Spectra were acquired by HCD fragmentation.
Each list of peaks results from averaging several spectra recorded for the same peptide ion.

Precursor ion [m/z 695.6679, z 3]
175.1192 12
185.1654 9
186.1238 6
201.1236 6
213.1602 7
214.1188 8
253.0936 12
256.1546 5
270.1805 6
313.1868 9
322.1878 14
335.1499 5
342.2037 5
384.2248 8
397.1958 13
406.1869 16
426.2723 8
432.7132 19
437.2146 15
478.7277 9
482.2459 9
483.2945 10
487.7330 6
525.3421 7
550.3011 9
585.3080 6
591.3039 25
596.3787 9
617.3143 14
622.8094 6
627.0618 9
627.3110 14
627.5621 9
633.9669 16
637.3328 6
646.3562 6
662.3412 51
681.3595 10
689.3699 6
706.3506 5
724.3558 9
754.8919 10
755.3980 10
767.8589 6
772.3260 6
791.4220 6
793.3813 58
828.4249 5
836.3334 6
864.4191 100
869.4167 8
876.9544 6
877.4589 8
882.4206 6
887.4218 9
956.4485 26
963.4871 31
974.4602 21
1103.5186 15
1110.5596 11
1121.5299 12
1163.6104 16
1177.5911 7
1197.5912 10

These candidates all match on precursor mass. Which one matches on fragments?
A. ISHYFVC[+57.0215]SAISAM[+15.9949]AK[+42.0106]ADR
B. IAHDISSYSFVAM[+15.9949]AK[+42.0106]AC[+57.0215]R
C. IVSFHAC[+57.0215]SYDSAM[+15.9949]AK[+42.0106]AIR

B fits best. Tally of matched b and y ions: 2 for A, 11 for B and 2 for C.

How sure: 0.99
Assignments:
ion	m/z
b9-H2O	956.4485
b9	974.4602
y3	406.1869
b10-H2O	1103.5186
b4	437.2146
b3	322.1878
b10	1121.5299
y1	175.1192
b8	887.4218
b5	550.3011
int(AK[+42.0106]A)	313.1868
b9-H2O²⁺	478.7277
b8-H2O	869.4167
b6	637.3328
b9²⁺	487.7330
b7-H2O	706.3506
y2	335.1499